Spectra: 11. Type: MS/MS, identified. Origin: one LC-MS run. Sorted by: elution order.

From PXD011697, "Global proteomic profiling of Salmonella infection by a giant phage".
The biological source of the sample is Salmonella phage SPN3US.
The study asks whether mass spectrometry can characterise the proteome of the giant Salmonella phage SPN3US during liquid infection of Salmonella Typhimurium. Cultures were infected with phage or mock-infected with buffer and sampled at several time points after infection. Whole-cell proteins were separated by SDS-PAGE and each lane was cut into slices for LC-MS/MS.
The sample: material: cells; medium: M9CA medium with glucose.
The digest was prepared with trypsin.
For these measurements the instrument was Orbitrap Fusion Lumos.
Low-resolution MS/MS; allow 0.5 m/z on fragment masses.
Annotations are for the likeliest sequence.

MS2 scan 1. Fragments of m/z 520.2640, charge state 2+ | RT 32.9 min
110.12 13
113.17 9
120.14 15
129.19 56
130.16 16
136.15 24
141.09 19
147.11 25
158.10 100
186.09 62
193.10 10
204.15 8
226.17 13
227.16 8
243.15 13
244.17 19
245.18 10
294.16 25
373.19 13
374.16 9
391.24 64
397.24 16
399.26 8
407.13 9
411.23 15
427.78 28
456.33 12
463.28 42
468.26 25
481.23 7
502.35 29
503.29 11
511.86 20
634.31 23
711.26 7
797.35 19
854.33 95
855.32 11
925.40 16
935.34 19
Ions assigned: {"y1": 147.11, "y2": 294.16, "y3": 391.24, "y5": 634.31, "y6": 797.35, "y6^2": 399.26, "y7": 854.33, "y7^2": 427.78, "y8": 925.40, "y8^2": 463.28, "b2": 186.09, "b3": 243.15, "y1-H2O": 129.19, "y3-H2O": 373.19, "b3-NH3": 226.17, "a2": 158.10, "F immonium": 120.14, "Y immonium": 136.15, "y7 iso1": 855.32}
Best match: NAGYDKPFK
P(correct): 99%

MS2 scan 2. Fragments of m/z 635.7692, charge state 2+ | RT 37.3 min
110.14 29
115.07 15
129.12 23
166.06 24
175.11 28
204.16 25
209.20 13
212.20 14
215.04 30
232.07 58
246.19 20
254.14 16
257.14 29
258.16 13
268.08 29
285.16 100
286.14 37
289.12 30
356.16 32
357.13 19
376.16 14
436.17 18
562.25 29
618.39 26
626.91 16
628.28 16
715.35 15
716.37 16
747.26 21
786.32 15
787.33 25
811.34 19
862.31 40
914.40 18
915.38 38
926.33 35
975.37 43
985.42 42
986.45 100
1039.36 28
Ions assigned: {"y1": 175.11, "y2": 289.12, "y3": 436.17, "y6": 811.34, "y7": 926.33, "y8": 1039.36, "b2": 232.07, "b2-NH3": 215.04, "a2": 204.16, "precursor-H2O^2": 626.91}
Best match: AC(+57.02)LDNNM(+15.99)FNR
P(correct): 99%

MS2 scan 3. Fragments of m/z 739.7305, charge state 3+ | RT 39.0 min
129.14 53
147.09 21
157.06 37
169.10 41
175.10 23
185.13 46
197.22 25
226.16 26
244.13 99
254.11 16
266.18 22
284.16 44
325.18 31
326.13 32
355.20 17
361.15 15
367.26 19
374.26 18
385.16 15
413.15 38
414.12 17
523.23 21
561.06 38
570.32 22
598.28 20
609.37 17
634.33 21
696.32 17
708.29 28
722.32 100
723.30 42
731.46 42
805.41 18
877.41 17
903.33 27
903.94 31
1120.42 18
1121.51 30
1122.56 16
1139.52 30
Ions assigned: {"y1": 147.09, "y2": 244.13, "y5": 598.28, "y10^2": 561.06, "y10^3": 374.26, "y15^2": 805.41, "y16^3": 570.32, "y17^2": 903.33, "b2": 185.13, "b3": 284.16, "b4": 413.15, "b6": 609.37, "y1-H2O": 129.14, "y2-H2O": 226.16, "y3-NH3": 355.20, "b3-H2O": 266.18, "a2": 157.06, "a4": 385.16}
Best match: SPVEPVQSTATPPKAEPEKPK
P(correct): 90%

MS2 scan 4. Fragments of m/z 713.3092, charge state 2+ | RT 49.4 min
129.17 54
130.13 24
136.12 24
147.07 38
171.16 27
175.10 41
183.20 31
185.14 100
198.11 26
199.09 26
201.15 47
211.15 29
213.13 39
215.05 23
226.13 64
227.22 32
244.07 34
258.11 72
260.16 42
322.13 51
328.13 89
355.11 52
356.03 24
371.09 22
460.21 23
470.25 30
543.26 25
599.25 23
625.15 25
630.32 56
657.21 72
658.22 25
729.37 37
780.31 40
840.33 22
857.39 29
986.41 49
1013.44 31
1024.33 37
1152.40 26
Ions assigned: {"y1": 175.10, "y2": 322.13, "y5": 657.21, "b2": 211.15, "y9-H2O^2": 599.25, "a2": 183.20, "Y immonium": 136.12, "y5 iso1": 658.22}
Best match: LPQEDWGYDM(+15.99)R
P(correct): 90%

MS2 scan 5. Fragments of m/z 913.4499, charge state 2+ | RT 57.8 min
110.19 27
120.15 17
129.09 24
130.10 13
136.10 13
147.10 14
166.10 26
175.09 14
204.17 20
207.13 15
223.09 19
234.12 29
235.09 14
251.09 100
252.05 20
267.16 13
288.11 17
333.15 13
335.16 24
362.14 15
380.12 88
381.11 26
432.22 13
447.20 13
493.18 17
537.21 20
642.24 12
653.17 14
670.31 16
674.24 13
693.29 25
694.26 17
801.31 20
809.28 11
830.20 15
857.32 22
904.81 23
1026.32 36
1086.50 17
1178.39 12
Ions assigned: {"y1": 147.10, "y3": 333.15, "y5": 537.21, "y7": 693.29, "y16^2": 857.32, "b2": 251.09, "b3": 380.12, "b4": 493.18, "y1-H2O": 129.09, "b3-H2O": 362.14, "a2": 223.09, "F immonium": 120.15, "b3 iso1": 381.11}
Best match: LHELGVDTMHGVGFGEK
P(correct): 99%

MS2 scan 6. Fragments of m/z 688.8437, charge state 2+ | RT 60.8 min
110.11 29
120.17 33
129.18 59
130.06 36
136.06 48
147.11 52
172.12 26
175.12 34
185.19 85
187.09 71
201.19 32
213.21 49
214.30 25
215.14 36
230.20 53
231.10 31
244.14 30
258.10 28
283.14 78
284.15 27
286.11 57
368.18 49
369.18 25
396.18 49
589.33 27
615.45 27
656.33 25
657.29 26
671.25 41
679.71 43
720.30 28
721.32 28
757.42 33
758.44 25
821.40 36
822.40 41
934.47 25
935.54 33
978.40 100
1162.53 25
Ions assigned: {"y1": 175.12, "y5": 589.33, "y8": 978.40, "b2": 172.12, "b3": 286.11, "y2-H2O": 244.14, "a3": 258.10, "precursor-H2O^2": 679.71, "Y immonium": 136.06}
Best match: NGNLPEYVDISR
P(correct): 90%

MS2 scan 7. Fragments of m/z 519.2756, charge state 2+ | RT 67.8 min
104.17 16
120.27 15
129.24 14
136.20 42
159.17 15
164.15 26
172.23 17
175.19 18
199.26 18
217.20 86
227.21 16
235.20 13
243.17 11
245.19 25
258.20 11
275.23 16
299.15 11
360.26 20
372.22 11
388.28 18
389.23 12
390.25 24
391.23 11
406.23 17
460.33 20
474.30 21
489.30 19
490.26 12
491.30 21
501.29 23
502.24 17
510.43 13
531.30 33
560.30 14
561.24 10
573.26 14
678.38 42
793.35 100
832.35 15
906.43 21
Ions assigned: {"y1": 175.19, "y4": 460.33, "y5": 531.30, "y6": 678.38, "y7": 793.35, "y8": 906.43, "b2": 245.19, "b3": 360.26, "y3-NH3": 372.22, "b2-H2O": 227.21, "b4-H2O": 489.30, "b5-H2O": 560.30, "a2": 217.20, "precursor-H2O^2": 510.43, "F immonium": 120.27}
Best match: MLDFAATLR
P(correct): 99%

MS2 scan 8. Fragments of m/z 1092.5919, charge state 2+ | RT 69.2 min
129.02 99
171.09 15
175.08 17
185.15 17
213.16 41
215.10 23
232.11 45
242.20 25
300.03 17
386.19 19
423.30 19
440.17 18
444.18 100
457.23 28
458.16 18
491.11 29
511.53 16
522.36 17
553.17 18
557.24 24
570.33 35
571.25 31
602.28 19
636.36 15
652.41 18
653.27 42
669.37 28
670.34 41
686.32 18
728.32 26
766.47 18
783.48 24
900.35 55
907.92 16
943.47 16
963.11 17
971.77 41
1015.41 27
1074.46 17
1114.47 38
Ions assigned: {"y1": 175.08, "y2": 232.11, "y7": 728.32, "y9": 900.35, "y10": 1015.41, "y11": 1114.47, "y17^2": 907.92, "b2": 242.20, "y2-NH3": 215.10, "y18-H2O^2": 963.11, "a8": 943.47, "y18^2 or b8": 971.77}
Best match: LKKPDFNQVVDGDALQLAGR
P(correct): 90%

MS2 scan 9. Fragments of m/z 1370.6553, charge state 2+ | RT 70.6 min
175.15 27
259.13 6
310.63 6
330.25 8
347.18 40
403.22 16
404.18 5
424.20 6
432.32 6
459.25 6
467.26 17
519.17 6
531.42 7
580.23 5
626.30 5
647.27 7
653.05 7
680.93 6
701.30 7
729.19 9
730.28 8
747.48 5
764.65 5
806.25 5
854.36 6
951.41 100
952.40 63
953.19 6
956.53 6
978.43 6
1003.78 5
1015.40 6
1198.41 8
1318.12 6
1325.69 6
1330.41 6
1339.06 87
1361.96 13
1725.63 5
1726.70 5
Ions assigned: {"y1": 175.15, "y3": 347.18, "y9": 951.41, "b3": 467.26, "y2-NH3": 259.13, "y3-NH3": 330.25, "y4-NH3": 459.25, "y7-H2O": 729.19, "precursor-H2O^2": 1361.96, "y9 iso1": 952.40}
Best match: M(+15.99)YRPSNPSAIEGLNQDGFSLAEATR
P(correct): 90%

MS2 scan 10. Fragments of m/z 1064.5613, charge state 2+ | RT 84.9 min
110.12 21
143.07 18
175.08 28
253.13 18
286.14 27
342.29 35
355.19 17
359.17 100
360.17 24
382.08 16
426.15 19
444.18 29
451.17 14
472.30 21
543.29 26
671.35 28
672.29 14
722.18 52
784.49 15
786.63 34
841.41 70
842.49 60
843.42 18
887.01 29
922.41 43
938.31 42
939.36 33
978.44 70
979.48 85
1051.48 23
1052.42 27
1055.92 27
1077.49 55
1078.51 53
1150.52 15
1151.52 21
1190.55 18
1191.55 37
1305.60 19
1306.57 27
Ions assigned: {"y1": 175.08, "y3": 359.17, "y4": 472.30, "y5": 543.29, "y6": 671.35, "y7": 784.49, "y8": 841.41, "y9": 978.44, "y10": 1077.49, "y11": 1190.55, "y12": 1305.60, "y13^2": 722.18, "y14^2": 786.63, "y17^2": 922.41, "y18^2": 979.48, "b3": 286.14, "b5": 444.18, "b9": 938.31, "b10": 1051.48, "b11": 1150.52, "b5-H2O": 426.15, "a2": 143.07, "H immonium": 110.12, "y3 iso1": 360.17, "y6 iso1": 672.29}
Best match: GLDASIEHDIVHGLQALPSR
P(correct): 99%

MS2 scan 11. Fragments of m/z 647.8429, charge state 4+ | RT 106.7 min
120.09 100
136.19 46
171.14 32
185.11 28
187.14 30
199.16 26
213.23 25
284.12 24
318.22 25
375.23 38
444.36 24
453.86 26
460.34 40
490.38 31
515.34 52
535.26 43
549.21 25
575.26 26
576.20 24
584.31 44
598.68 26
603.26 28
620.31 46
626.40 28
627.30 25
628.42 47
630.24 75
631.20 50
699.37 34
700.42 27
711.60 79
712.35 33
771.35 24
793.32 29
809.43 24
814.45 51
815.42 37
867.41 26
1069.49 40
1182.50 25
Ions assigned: {"y3^2": 187.14, "y4": 444.36, "y5": 515.34, "y6": 628.42, "y7": 699.37, "y8": 814.45, "y12^2": 584.31, "b2": 171.14, "b3": 318.22, "b4": 375.23, "b13^2": 711.60, "F immonium": 120.09, "Y immonium": 136.19}
Best match: LGFGIYNVHTGFDPANADALAALLK
P(correct): 90%